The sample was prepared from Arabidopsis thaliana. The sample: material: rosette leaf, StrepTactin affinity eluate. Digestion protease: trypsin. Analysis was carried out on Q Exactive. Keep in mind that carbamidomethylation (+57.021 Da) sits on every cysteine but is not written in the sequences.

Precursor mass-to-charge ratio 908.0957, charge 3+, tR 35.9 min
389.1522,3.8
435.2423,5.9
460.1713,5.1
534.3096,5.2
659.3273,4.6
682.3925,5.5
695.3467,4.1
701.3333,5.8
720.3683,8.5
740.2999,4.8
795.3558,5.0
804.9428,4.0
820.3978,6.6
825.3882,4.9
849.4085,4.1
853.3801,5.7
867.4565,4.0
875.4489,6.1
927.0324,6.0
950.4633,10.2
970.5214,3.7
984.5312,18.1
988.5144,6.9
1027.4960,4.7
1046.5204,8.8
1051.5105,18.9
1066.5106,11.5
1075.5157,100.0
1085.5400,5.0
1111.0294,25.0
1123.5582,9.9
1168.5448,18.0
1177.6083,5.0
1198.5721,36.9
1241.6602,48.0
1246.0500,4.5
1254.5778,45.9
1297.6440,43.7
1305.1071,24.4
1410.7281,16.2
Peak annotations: 435.2423 [y3 +PYR]; 534.3096 [y4 +V]; 720.3683 [y6 +GE]; 849.4085 [y7 +E]; 950.4633 [y8 +T]; 1051.5105 [y9 +T]; 1198.5721 [y10 +F]; 1297.6440 [y11 +V]; 1410.7281 [y12 +I]; 1075.5157 [y18 2+]; 1111.0294 [y19 2+ +A]; 1168.5448 [y20 2+ +D]; 1254.5778 [y22 2+ +GD]; 1305.1071 [y23 2+ +T]; 1066.5106 [y18-H2O 2+]; 1246.0500 [y22-NH3 2+]; 740.2999 [internal PGETW(+31.99)H]
ID: ITGDDAPGETW(+31.99)HIVFTTEGEVPYR (favoured, 80%)